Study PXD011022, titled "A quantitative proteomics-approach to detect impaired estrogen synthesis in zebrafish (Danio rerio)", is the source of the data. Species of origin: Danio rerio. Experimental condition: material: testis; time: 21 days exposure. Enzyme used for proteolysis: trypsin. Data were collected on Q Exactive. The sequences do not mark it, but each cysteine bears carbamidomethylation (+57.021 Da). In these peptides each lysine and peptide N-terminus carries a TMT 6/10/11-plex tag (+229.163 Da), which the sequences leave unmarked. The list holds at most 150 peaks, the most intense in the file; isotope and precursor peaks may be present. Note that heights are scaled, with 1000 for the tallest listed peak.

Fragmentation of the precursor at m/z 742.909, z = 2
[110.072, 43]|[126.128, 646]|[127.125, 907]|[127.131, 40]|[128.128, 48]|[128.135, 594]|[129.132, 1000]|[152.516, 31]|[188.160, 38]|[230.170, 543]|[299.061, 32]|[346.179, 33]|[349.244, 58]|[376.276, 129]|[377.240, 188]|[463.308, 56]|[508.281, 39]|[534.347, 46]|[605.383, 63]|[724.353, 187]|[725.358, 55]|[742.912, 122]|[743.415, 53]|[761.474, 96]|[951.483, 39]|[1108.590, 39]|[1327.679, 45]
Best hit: FMTDGVAASK
Confidence: 99%
Other candidates: n/a
Share of listed intensity explained: 96%; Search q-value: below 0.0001; Protein's organism: Danio rerio
Marked peaks:
m/z 126.128: reporter
m/z 127.125: reporter
m/z 127.131: reporter
m/z 128.128: reporter
m/z 128.135: reporter
m/z 129.132: reporter
m/z 230.170: intact tag
m/z 349.244: a1
m/z 376.276: y1
m/z 377.240: b1
m/z 463.308: y2
m/z 508.281: b2
m/z 534.347: y3
m/z 605.383: y4
m/z 724.353: b4
m/z 725.358: b4 iso1
m/z 742.912: precursor 2+
m/z 743.415: precursor 2+ iso1
m/z 761.474: y6
m/z 951.483: b7
m/z 1108.590: y9